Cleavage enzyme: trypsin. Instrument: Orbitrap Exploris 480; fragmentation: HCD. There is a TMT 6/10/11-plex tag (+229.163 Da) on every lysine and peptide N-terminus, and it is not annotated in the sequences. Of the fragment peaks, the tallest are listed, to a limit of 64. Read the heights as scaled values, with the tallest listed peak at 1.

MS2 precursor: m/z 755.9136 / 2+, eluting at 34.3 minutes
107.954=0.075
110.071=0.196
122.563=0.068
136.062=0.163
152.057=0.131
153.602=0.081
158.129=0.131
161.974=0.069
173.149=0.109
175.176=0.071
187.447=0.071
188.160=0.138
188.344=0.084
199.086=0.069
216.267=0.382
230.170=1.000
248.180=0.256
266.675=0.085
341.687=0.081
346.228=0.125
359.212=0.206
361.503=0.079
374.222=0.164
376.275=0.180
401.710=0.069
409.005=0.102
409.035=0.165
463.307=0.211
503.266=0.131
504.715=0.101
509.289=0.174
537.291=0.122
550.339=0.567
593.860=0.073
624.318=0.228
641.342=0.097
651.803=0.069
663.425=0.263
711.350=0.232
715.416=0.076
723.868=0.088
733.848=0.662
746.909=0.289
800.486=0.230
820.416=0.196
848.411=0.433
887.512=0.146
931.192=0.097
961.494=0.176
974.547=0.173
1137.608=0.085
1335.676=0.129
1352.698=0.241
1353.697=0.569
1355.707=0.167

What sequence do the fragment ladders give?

The 2+ precursor at m/z 755.9136 corresponds to a neutral mass of 1509.813 Da.

Beginning at water plus a proton (19.018), read the y ions from the C-terminus:
y1 376.275: +357.257 = K(+229.16)
y2 463.307: +87.032 = S
y3 550.339: +87.032 = S
y4 663.425: +113.086 = L/I
y5 800.486: +137.061 = H
y6 887.512: +87.026 = S
y7 974.547: +87.035 = S
y8 1137.608: +163.061 = Y
MH+ exceeds the last y ion by 373.21, corresponding to possibly G + S, after taking off the terminal +229.16 (order not shown)

b series read N-terminus first; origin at a proton (1.007):
b2 374.222: +373.215 = possibly G + S, after taking off the terminal +229.16 (order not shown)
b3 537.291: +163.069 = Y
b4 624.318: +87.027 = S
b5 711.350: +87.032 = S
b6 848.411: +137.061 = H
b7 961.494: +113.083 = L/I
Step from the last b ion to MH+ less water: 531.32 = a gap of unknown composition

Together the steps give (373.215 Da)YSSHLSSK, with each open stretch written as its mass. Any L could be I.

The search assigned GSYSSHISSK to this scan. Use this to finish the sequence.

373.215 = (tmt)-GS (calculated 373.216)
Total: 1509.819 Da calculated, 1509.813 Da from the precursor.

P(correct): 0.99
Labelled peaks: 110.071: immonium H; 230.170: tag ion; 346.228: a2; 374.222: b2; 376.275: y1; 463.307: y2; 509.289: a3; 537.291: b3; 550.339: y3; 624.318: b4; 663.425: y4; 711.350: b5; 746.909: precursor-H2O^2; 800.486: y5; 820.416: a6; 848.411: b6; 887.512: y6; 961.494: b7; 974.547: y7; 1137.608: y8